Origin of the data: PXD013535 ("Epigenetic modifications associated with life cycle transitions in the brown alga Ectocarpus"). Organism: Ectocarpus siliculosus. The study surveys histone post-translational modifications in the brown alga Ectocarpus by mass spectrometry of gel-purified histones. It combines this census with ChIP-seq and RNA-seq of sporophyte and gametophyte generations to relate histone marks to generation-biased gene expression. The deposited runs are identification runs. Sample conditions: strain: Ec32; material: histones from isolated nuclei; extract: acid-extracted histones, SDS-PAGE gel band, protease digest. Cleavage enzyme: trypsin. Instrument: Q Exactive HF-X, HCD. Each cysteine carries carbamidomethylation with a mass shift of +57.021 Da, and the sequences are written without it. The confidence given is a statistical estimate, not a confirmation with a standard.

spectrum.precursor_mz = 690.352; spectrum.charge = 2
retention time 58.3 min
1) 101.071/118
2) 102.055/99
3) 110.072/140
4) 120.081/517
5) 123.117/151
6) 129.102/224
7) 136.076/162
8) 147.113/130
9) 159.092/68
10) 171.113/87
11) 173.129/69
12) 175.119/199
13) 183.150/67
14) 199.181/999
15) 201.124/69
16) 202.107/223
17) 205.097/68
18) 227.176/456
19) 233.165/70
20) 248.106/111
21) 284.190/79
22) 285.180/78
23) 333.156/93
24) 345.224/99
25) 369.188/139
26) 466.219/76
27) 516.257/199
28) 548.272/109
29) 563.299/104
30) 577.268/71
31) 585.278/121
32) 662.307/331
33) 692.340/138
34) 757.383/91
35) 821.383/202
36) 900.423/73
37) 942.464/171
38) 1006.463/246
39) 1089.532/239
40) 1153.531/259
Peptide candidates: {"LIFGQEEAM[Oxidation]GLR": "near certain"}
PTMs: oxidation on M9 | Theoretical neutral mass: 1378.6915 Da | Matched intensity: 62% | Bond coverage: 7 of 11 | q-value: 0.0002 | Stretches of unproven order: G4-Q5, A8-M9, G10-L11
Peak labels: 101.071 Q immonium, 102.055 E immonium, 120.081 F immonium, 171.113 GL internal, 175.119 y1, 199.181 a2, 205.097 FG internal, 227.176 b2, 333.156 FGQ internal, 345.224 y3, 466.219 y8-H2O 2+, 563.299 y5, 577.268 y10 2+, 692.340 y6, 757.383 y7-CH4SO, 821.383 y7, 942.464 y9-CH4SO, 1006.463 y9, 1089.532 y10-CH4SO, 1153.531 y10